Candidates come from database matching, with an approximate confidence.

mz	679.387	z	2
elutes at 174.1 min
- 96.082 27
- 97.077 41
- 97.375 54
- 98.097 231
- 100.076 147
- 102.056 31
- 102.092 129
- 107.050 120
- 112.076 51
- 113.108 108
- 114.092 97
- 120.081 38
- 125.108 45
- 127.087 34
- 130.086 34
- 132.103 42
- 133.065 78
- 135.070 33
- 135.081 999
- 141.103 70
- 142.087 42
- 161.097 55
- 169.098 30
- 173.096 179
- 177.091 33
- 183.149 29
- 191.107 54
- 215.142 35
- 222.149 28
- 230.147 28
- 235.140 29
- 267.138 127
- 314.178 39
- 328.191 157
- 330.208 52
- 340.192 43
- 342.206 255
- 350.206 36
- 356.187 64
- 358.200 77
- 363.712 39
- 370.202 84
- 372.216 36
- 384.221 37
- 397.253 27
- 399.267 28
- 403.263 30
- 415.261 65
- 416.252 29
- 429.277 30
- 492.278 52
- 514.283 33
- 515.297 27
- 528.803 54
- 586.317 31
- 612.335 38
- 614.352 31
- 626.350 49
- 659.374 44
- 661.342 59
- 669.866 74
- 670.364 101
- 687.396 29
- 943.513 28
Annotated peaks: none
Suggested sequence: unassigned
Neutral mass: 1356.759 Da

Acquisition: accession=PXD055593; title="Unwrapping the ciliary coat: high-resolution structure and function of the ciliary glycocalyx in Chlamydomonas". The sample is from Chlamydomonas reinhardtii. Sample conditions: strain: M32; genotype: wild type; material: isolated cilia. Digestion protease: trypsin. The mass spectrometer used was Q Exactive HF, with HCD as the fragmentation method.